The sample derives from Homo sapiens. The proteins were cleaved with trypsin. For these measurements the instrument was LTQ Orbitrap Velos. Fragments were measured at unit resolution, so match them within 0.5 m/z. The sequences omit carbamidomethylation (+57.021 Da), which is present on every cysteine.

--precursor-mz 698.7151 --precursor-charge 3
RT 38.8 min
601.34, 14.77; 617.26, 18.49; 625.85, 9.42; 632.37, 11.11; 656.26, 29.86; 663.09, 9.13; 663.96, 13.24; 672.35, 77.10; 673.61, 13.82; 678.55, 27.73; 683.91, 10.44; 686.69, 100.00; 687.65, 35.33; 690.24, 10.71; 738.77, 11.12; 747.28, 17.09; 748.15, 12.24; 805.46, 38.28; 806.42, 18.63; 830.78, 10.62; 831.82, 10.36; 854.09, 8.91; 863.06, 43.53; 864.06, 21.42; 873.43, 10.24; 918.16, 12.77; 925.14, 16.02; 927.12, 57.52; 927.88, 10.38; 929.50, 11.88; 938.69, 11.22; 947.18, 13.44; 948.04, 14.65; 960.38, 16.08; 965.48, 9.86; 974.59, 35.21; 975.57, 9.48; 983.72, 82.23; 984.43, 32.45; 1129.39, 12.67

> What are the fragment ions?
- y6, 601.34
- y10, 1129.39
- y14²⁺, 805.46
- y15²⁺ +D, 863.06
- y16²⁺ +K, 927.12
- y17²⁺ +L, 983.72
- y17³⁺, 656.26
- b8, 965.48
- b11²⁺ +HFE, 690.24
- b12²⁺ +D, 747.28
- b16²⁺, 925.14
- b17²⁺ +V, 974.59
- b14²⁺ or y15-H2O²⁺, 854.09

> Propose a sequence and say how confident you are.
KLKDYAFVHFEDRGAAVK
Certainty: 99%

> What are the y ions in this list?
y6, y10, y14, y15, y16 and y17.

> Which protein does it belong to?
Heterogeneous nuclear ribonucleoprotein R (HNRNPR, O43390), residues 372 to 389.

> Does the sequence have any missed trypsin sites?
The missed-cleavage count is 3, with no cut after K1, K3 and R13.

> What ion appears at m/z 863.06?
You are looking at y15²⁺ at m/z 863.06, which corresponds to the last 15 residues (DYAFVHFEDRGAAVK), charge 2+.